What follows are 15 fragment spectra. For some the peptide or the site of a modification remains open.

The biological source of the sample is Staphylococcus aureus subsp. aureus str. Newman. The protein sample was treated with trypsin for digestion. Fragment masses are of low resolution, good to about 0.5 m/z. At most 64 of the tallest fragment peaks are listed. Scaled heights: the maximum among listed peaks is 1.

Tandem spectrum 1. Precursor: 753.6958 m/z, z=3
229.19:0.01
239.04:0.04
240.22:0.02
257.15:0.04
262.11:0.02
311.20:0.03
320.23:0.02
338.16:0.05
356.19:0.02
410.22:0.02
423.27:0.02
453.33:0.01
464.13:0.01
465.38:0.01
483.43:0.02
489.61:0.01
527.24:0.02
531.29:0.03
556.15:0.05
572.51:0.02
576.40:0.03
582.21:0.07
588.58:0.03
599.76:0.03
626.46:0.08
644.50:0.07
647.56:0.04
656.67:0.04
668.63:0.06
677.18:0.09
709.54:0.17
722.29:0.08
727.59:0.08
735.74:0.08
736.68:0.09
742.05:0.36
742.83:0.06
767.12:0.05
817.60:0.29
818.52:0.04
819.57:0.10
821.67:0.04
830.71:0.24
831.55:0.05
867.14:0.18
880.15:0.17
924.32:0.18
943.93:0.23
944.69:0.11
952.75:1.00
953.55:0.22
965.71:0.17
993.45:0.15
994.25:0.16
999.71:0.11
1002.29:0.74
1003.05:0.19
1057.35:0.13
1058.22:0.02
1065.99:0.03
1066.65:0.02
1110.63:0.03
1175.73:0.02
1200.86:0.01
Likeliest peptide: [Delta:H(2)C(2)]-ETVGNVTDNKNLENEGKEDK [85%]
Peak labels:
  576.40 y_5
  819.57 y_7
  1175.73 y_10
  588.58 y_10^2+
  767.12 y_13^2+
  817.60 y_14^2+
  867.14 y_15^2+
  924.32 y_16^2+
  952.75 y_17^2+
  1002.29 y_18^2+
  668.63 y_18^3+
  257.15 b_2
  356.19 b_3
  527.24 b_5
  626.46 b_6
  727.59 b_7
  656.67 b_12^2+
  999.71 b_18^2+
  1057.35 b_19^2+
  1066.65 b_10-H2O
  647.56 b_12-H2O^2+
  709.54 y_12^2+ or b_7-H2O
  943.93 y_17-H2O^2+ or y_17-NH3^2+

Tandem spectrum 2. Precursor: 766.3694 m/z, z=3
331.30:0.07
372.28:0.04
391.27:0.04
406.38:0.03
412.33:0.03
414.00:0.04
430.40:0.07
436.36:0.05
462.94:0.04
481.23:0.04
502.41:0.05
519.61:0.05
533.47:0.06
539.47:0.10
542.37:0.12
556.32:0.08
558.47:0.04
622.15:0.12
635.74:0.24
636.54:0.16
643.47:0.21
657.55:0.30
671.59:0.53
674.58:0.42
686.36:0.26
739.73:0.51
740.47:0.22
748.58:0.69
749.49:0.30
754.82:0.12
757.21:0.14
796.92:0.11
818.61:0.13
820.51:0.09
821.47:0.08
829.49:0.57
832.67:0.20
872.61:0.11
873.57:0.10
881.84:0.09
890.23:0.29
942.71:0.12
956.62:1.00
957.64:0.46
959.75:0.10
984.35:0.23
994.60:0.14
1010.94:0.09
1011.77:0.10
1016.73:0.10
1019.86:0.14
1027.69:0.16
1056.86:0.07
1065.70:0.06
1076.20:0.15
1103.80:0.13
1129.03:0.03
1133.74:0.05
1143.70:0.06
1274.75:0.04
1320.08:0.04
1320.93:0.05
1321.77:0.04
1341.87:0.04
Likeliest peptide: FENKDAN[Deamidated]GQQHAPGWGLDALK [95%]
Peak labels:
  331.30 y_3
  956.62 y_9
  1027.69 y_10
  739.73 y_14^2+
  796.92 y_15^2+
  890.23 y_17^2+
  674.58 y_19^3+
  391.27 b_3
  820.51 b_7
  635.74 b_11^2+
  671.59 b_12^2+
  748.58 b_14^2+
  984.35 b_18^2+
  1019.86 b_19^2+
  1076.20 b_20^2+
  542.37 y_5-NH3
  1274.75 y_12-H2O
  558.47 b_10-H2O^2+
  832.67 y_16^2+ or b_15-H2O^2+
  957.64 y_9 M+1

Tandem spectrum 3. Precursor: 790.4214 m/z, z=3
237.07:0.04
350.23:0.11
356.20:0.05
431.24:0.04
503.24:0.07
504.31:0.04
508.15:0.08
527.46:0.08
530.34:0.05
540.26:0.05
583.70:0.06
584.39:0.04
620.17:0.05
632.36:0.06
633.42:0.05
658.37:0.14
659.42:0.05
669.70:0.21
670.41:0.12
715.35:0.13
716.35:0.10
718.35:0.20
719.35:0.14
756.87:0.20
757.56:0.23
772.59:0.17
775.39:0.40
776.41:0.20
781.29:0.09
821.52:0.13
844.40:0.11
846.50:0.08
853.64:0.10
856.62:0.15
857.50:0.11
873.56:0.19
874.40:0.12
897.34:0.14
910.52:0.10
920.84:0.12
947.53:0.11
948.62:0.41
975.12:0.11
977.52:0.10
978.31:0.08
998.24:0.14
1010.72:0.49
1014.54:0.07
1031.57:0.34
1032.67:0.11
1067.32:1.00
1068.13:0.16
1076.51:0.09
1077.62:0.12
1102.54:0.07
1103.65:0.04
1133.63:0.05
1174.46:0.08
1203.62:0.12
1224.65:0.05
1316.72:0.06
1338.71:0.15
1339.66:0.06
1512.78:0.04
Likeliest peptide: VHLAEIGHPVIGDPLYGDSTLR[Label:13C(6)15N(4)] [99%]
Peak labels:
  658.37 y_6
  821.52 y_7
  1031.57 y_9
  1203.62 y_11
  1316.72 y_12
  1512.78 y_14
  756.87 y_14^2+
  910.52 y_17^2+
  975.12 y_18^2+
  1010.72 y_19^2+
  1067.32 y_20^2+
  237.07 b_2
  350.23 b_3
  527.46 b_10^2+
  1338.71 b_13
  669.70 b_13^2+
  718.35 b_14^2+
  775.39 b_15^2+
  856.62 b_16^2+
  1014.54 y_9-NH3
  659.42 y_6 M+1
  1032.67 y_9 M+1
  1339.66 b_13 M+1

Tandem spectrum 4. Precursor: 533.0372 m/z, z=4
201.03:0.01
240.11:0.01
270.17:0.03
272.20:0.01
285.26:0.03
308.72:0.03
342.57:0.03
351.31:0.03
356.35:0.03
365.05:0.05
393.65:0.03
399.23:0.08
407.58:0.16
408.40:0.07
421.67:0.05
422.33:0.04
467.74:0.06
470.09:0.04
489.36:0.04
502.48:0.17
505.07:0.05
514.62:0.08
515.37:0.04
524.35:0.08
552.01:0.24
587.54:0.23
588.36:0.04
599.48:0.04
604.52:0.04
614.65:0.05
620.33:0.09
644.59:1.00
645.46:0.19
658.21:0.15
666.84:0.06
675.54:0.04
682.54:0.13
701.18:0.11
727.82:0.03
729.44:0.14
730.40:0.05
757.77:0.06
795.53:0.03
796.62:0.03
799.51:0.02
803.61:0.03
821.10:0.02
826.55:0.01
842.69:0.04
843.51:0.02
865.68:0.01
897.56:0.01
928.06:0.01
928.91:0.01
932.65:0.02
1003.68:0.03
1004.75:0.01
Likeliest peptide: [Delta:H(2)C(2)]-MNKTDLINAVAEQADLTKK [80%]
Peak labels:
  489.36 y_4
  604.52 y_5
  675.54 y_6
  803.61 y_7
  1003.68 y_9
  502.48 y_9^2+
  552.01 y_10^2+
  587.54 y_11^2+
  644.59 y_12^2+
  701.18 y_13^2+
  620.33 y_17^3+
  308.72 b_5^2+
  729.44 b_6
  727.82 b_13^2+
  658.21 y_18^3+ or y_6-NH3
  730.40 b_6 M+1
  1004.75 y_9 M+1

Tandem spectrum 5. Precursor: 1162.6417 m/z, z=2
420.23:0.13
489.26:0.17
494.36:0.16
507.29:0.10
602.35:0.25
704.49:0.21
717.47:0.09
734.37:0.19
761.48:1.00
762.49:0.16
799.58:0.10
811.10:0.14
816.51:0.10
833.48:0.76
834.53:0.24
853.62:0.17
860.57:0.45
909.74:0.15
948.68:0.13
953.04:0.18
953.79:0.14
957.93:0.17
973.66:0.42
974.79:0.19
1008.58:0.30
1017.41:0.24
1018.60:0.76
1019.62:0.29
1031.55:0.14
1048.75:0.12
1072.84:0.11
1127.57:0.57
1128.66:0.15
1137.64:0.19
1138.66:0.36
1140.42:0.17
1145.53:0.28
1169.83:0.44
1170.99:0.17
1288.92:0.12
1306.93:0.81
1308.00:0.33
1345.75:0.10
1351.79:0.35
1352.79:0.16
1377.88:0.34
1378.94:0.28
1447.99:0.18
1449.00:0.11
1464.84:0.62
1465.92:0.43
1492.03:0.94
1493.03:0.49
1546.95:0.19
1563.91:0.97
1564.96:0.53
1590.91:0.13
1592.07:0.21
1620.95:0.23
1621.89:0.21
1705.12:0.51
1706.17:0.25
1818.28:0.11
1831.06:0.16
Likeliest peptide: [Carbamidomethyl]-YAQSLNVNAHPVIVGPITFVK [60%]
Peak labels:
  494.36 y_4
  704.49 y_6
  761.48 y_7
  860.57 y_8
  973.66 y_9
  1072.84 y_10
  1169.83 y_11
  1306.93 y_12
  1377.88 y_13
  1492.03 y_14
  1590.91 y_15
  1705.12 y_16
  1818.28 y_17
  909.74 y_17^2+
  953.04 y_18^2+
  1017.41 y_19^2+
  420.23 b_3
  507.29 b_4
  734.37 b_6
  833.48 b_7
  1018.60 b_9
  1351.79 b_12
  1464.84 b_13
  1563.91 b_14
  1620.95 b_15
  811.10 b_15^2+
  1831.06 b_17
  1288.92 y_12-H2O
  489.26 b_4-H2O
  602.35 b_5-H2O
  717.47 b_6-NH3
  816.51 b_7-NH3
  1137.64 b_10-H2O
  1546.95 b_14-NH3
  762.49 y_7 M+1
  834.53 b_7 M+1
  974.79 y_9 M+1
  1019.62 b_9 M+1
  1170.99 y_11 M+1
  1308.00 y_12 M+1
  1352.79 b_12 M+1
  1378.94 y_13 M+1
  1465.92 b_13 M+1
  1493.03 y_14 M+1
  1564.96 b_14 M+1
  1621.89 b_15 M+1
  1706.17 y_16 M+1

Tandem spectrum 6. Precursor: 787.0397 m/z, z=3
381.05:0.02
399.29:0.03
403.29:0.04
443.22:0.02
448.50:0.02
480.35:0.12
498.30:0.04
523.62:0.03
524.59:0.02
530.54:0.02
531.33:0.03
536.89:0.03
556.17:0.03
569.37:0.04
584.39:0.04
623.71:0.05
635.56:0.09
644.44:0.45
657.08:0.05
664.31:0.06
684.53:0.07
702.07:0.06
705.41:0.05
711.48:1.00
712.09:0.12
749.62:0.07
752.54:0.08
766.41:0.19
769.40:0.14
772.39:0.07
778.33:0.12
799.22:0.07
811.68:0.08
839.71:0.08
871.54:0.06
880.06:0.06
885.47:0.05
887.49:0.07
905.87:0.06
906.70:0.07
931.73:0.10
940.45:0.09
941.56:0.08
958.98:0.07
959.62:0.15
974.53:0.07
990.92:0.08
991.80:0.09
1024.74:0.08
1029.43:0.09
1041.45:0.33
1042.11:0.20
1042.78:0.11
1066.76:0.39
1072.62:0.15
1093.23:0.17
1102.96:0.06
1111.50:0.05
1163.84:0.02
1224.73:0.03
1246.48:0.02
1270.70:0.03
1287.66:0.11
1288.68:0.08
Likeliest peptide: [Delta:H(2)C(2)]-EGADVAINYLPSEEQDAQEVR [85%]
Peak labels:
  403.29 y_3
  531.33 y_4
  974.53 y_8
  1287.66 y_11
  644.44 y_11^2+
  839.71 y_14^2+
  931.73 y_16^2+
  399.29 b_4
  498.30 b_5
  569.37 b_6
  959.62 b_9
  1072.62 b_10
  536.89 b_10^2+
  1093.23 b_20^2+
  584.39 y_5-H2O
  635.56 y_11-H2O^2+
  664.31 b_7-H2O
  778.33 b_8-H2O
  480.35 b_5-H2O or b_9^2+
  1288.68 y_11 M+1

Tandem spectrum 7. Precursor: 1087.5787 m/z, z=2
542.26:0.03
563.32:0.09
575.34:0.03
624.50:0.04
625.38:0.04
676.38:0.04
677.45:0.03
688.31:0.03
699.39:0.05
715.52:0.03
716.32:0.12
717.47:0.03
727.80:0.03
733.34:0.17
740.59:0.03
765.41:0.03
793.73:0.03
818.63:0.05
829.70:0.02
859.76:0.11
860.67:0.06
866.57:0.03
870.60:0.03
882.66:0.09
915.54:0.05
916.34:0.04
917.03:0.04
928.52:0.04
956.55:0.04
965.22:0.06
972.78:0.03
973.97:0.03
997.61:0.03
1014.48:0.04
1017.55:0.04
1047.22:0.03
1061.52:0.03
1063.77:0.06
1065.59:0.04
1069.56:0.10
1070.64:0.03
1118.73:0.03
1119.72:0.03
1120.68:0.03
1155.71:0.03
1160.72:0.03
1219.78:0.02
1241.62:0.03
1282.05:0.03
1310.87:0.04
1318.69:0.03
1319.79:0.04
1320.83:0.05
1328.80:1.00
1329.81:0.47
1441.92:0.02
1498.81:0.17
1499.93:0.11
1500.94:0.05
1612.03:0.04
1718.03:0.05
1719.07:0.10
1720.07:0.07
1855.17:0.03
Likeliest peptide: [Carbamidomethyl]-YVNELGLPAYDAHVLTLTK [65%]; alternatively YVNE[Carbamidomethyl]LGLPAYDAHVLTLTK [5%]
Peak labels (top candidate):
  575.34 y_5
  882.66 y_8
  1328.80 y_12
  1441.92 y_13
  1498.81 y_14
  1612.03 y_15
  1855.17 y_17
  563.32 b_4
  676.38 b_5
  733.34 b_6
  1014.48 b_9
  1310.87 y_12-H2O
  715.52 b_6-H2O
  716.32 b_6-NH3
  818.63 a_7
  915.54 a_8
  717.47 b_6-NH3 M+1
  1329.81 y_12 M+1
  1499.93 y_14 M+1

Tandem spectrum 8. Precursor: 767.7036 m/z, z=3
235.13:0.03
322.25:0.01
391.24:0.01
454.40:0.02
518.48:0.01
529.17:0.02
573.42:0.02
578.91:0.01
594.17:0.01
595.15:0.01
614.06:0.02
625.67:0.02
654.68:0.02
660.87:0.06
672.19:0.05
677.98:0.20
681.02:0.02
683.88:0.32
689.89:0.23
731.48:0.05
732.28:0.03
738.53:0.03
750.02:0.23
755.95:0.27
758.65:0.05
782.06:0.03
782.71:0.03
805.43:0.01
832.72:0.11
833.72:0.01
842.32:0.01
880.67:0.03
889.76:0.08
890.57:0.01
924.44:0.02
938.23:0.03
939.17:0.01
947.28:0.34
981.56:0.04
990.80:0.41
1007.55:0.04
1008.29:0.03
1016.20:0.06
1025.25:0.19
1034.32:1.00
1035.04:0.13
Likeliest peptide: SFSSNN[Deamidated]TTTNTSSNNVDILKR [45%]; alternatively SFSSN[Deamidated]NTTTNTSSNNVDILKR [35%]; alternatively SFSSNNTTTN[Deamidated]TSSNNVDILKR [10%]
Peak labels (top candidate):
  573.42 y_10^2+
  731.48 y_13^2+
  782.06 y_14^2+
  832.72 y_15^2+
  947.28 y_17^2+
  990.80 y_18^2+
  660.87 y_18^3+
  1034.32 y_19^2+
  689.89 y_19^3+
  235.13 b_2
  981.56 y_18-H2O^2+
  1025.25 y_19-H2O^2+
  683.88 y_19-H2O^3+

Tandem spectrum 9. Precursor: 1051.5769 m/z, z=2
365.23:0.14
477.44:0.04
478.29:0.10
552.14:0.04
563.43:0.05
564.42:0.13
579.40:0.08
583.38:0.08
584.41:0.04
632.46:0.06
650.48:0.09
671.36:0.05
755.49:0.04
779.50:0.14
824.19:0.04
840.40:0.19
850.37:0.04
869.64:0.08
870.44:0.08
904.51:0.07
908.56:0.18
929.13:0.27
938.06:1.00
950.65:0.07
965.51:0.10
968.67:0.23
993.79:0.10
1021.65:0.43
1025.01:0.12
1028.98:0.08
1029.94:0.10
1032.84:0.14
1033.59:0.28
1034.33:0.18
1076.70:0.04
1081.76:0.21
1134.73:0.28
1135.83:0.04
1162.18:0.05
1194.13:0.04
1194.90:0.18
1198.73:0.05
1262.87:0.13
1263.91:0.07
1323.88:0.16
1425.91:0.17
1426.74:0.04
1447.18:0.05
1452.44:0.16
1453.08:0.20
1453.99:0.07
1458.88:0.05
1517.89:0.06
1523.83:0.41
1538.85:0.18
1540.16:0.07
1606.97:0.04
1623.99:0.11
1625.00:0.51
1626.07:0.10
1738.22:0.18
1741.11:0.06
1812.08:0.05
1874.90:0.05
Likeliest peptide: VQHLTAEEIIQYISDAK[Label:13C(6)15N(2)]K[Label:13C(6)15N(2)] [99%]
Peak labels:
  477.44 y_4
  564.42 y_5
  840.40 y_7
  968.67 y_8
  1081.76 y_9
  1194.90 y_10
  1323.88 y_11
  1453.08 y_12
  1523.83 y_13
  1625.00 y_14
  1738.22 y_15
  869.64 y_15^2+
  938.06 y_16^2+
  365.23 b_3
  478.29 b_4
  579.40 b_5
  650.48 b_6
  779.50 b_7
  908.56 b_8
  1021.65 b_9
  1134.73 b_10
  1262.87 b_11
  1425.91 b_12
  1538.85 b_13
  1741.11 b_15
  1812.08 b_16
  950.65 y_8-H2O
  1606.97 y_14-H2O
  929.13 y_16-H2O^2+
  632.46 b_6-H2O
  1135.83 b_10 M+1
  1263.91 b_11 M+1
  1426.74 b_12 M+1
  1453.99 y_12 M+1

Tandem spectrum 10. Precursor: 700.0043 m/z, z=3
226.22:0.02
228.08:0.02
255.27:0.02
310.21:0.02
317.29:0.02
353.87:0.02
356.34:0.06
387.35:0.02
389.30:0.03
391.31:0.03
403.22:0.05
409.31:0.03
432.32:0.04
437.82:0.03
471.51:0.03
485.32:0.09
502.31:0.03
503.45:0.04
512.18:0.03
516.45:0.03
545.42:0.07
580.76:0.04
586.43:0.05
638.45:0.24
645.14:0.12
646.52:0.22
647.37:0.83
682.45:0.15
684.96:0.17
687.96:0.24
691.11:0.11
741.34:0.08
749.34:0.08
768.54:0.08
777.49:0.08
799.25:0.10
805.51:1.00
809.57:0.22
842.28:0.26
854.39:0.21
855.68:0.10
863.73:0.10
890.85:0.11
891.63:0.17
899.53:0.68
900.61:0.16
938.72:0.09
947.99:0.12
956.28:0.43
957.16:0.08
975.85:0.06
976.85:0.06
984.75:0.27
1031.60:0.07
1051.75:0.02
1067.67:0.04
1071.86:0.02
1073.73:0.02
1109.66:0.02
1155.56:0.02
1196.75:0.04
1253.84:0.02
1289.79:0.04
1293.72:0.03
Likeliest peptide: [Carbamidomethyl]-SFREEVPEEEYTIDIGK [40%]; alternatively SFREE[Carbamidomethyl]VPEEEYTIDIGK [20%]; alternatively SFRE[Carbamidomethyl]EVPEEEYTIDIGK [15%]
Peak labels (top candidate):
  317.29 y_3
  432.32 y_4
  545.42 y_5
  646.52 y_6
  809.57 y_7
  938.72 y_8
  1067.67 y_9
  1196.75 y_10
  1293.72 y_11
  647.37 y_11^2+
  805.51 b_6
  403.22 b_6^2+
  1031.60 b_8
  516.45 b_8^2+
  580.76 b_9^2+
  1289.79 b_10
  891.63 b_14^2+
  947.99 b_15^2+
  638.45 y_11-H2O^2+
  687.96 y_12-H2O^2+
  768.54 b_12-H2O^2+

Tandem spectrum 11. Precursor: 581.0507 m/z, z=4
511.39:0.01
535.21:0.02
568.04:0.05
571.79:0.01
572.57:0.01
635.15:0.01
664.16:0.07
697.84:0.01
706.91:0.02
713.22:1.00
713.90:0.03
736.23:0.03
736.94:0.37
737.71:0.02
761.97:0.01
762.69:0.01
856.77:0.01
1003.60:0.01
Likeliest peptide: IAFSC[Carbamidomethyl]VEK[Label:13C(6)15N(2)]EDIPHVFDSIAK[Label:13C(6)15N(2)] [85%]
Peak labels:
  568.04 y_10^2+
  664.16 y_17^3+
  713.22 y_18^3+
  736.94 y_19^3+

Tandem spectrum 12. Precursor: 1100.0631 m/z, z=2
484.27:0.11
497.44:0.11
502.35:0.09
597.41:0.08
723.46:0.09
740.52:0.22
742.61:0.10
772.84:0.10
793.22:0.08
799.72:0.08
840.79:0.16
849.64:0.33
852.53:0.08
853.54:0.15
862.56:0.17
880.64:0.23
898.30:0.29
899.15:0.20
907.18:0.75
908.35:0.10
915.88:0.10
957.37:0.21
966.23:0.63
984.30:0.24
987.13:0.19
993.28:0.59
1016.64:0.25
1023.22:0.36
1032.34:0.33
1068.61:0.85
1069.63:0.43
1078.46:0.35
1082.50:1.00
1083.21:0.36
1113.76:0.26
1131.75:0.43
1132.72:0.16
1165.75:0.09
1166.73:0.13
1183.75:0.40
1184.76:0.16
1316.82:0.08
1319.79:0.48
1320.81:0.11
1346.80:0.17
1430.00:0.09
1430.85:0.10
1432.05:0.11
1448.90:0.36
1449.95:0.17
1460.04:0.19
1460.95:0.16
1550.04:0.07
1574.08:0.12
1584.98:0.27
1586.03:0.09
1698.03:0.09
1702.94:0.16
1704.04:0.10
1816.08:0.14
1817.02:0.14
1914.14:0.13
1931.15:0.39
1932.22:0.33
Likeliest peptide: TLGDDIK[Label:13C(6)15N(2)]EK[Label:13C(6)15N(2)]DSQLNEIDNK[Label:13C(6)15N(2)] [99%]
Peak labels:
  497.44 y_4
  740.52 y_6
  853.54 y_7
  1068.61 y_9
  1183.75 y_10
  1319.79 y_11
  1448.90 y_12
  1584.98 y_13
  793.22 y_13^2+
  1698.03 y_14
  849.64 y_14^2+
  907.18 y_15^2+
  993.28 y_17^2+
  502.35 b_5
  880.64 b_8
  1016.64 b_9
  1131.75 b_10
  1346.80 b_12
  1460.04 b_13
  1574.08 b_14
  1702.94 b_15
  1816.08 b_16
  1931.15 b_17
  966.23 b_17^2+
  1023.22 b_18^2+
  1165.75 y_10-H2O
  1166.73 y_10-NH3
  1430.85 y_12-H2O
  840.79 y_14-H2O^2+
  898.30 y_15-H2O^2+
  984.30 y_17-H2O^2+
  484.27 b_5-H2O
  597.41 b_6-H2O
  862.56 b_8-H2O
  1113.76 b_10-H2O
  1914.14 b_17-NH3
  852.53 a_8
  723.46 y_6-NH3 or a_7
  1069.63 y_9 M+1
  1132.72 b_10 M+1
  1184.76 y_10 M+1
  1320.81 y_11 M+1
  1449.95 y_12 M+1
  1460.95 b_13 M+1
  1586.03 y_13 M+1
  1704.04 b_15 M+1
  1817.02 b_16 M+1
  1932.22 b_17 M+1

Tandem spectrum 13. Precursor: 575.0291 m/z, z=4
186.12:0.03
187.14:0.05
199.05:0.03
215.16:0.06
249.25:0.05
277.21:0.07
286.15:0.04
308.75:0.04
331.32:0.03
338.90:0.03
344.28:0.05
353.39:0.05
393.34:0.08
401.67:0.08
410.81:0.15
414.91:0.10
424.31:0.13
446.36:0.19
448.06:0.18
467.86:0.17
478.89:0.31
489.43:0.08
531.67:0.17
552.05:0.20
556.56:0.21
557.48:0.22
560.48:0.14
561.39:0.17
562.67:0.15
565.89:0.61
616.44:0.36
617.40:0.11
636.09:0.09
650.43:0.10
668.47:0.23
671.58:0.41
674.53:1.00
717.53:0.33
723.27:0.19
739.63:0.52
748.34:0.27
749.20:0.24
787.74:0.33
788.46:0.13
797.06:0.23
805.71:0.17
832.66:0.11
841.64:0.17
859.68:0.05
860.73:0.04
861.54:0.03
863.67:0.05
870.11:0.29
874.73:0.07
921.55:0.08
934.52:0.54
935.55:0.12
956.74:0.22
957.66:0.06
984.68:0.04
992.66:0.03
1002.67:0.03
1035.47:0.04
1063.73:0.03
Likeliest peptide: FENKDAN[Deamidated]GQQHAPGWGLDALK [90%]
Peak labels:
  331.32 y_3
  446.36 y_4
  616.44 y_6
  859.68 y_8
  956.74 y_9
  478.89 y_9^2+
  739.63 y_14^2+
  797.06 y_15^2+
  674.53 y_19^3+
  717.53 y_20^3+
  277.21 b_2
  353.39 b_6^2+
  410.81 b_7^2+
  636.09 b_11^2+
  671.58 b_12^2+
  448.06 b_12^3+
  748.34 b_14^2+
  841.64 b_15^2+
  561.39 b_15^3+
  870.11 b_16^2+
  249.25 a_2
  832.66 y_16^2+ or b_15-H2O^2+
  617.40 y_6 M+1
  860.73 y_8 M+1
  957.66 y_9 M+1

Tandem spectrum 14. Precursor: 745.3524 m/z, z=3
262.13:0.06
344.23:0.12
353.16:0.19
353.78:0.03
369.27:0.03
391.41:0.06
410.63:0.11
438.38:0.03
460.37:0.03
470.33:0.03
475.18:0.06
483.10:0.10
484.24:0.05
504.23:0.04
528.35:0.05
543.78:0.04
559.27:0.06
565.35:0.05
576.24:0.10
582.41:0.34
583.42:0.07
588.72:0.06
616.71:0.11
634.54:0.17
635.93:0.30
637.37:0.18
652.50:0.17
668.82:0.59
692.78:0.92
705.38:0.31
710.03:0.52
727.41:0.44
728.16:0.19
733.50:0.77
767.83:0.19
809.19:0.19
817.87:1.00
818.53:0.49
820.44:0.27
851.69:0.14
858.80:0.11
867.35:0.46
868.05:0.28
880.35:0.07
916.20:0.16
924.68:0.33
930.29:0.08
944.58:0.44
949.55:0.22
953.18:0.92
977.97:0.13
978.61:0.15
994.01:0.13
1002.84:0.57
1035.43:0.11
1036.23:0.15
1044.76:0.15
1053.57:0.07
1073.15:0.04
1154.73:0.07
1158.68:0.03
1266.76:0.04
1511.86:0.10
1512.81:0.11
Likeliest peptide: ETVGNVTDNKNLEN[Deamidated]EGKEDK [99%]
Peak labels:
  262.13 y_2
  391.41 y_3
  576.24 y_5
  705.38 y_6
  353.16 y_6^2+
  820.44 y_7
  410.63 y_7^2+
  949.55 y_8
  475.18 y_8^2+
  588.72 y_10^2+
  710.03 y_12^2+
  767.83 y_13^2+
  817.87 y_14^2+
  867.35 y_15^2+
  924.68 y_16^2+
  616.71 y_16^3+
  953.18 y_17^2+
  635.93 y_17^3+
  1002.84 y_18^2+
  668.82 y_18^3+
  930.29 b_9
  1044.76 b_19^2+
  559.27 y_5-NH3
  1158.68 y_10-H2O
  809.19 y_14-H2O^2+
  369.27 b_4-H2O
  582.41 b_6-H2O
  1154.73 b_11-H2O
  634.54 b_12-H2O^2+
  977.97 b_18-H2O^2+
  1035.43 b_19-H2O^2+
  858.80 b_16^2+ or y_15-H2O^2+

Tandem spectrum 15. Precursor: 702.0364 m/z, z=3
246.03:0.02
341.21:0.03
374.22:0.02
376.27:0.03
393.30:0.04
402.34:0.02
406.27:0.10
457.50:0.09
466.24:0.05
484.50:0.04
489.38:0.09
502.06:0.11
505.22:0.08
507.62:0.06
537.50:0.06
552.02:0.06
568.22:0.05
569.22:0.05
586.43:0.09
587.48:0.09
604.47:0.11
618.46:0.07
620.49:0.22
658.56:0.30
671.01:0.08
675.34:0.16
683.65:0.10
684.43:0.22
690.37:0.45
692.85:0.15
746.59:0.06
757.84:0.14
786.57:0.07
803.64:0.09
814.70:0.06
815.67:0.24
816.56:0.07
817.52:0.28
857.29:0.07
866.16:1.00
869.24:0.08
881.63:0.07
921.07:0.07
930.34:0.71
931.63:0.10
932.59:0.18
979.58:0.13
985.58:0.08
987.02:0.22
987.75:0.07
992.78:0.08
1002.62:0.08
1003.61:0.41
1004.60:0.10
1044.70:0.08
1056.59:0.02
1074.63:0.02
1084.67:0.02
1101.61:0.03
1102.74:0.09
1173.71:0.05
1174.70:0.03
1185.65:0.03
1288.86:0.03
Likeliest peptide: MNKTDLIN[Deamidated]AVAEQADLTKK [95%]
Peak labels:
  376.27 y_3
  489.38 y_4
  604.47 y_5
  803.64 y_7
  402.34 y_7^2+
  932.59 y_8
  1003.61 y_9
  1102.74 y_10
  552.02 y_10^2+
  1173.71 y_11
  1288.86 y_12
  757.84 y_14^2+
  815.67 y_15^2+
  866.16 y_16^2+
  930.34 y_17^2+
  620.49 y_17^3+
  987.02 y_18^2+
  658.56 y_18^3+
  246.03 b_2
  374.22 b_3
  931.63 b_8
  1002.62 b_9
  502.06 b_9^2+
  1101.61 b_10
  979.58 b_18^2+
  586.43 y_5-H2O
  786.57 y_7-NH3
  921.07 y_17-H2O^2+
  675.34 y_6 or a_6
  1004.60 y_9 M+1
  1174.70 y_11 M+1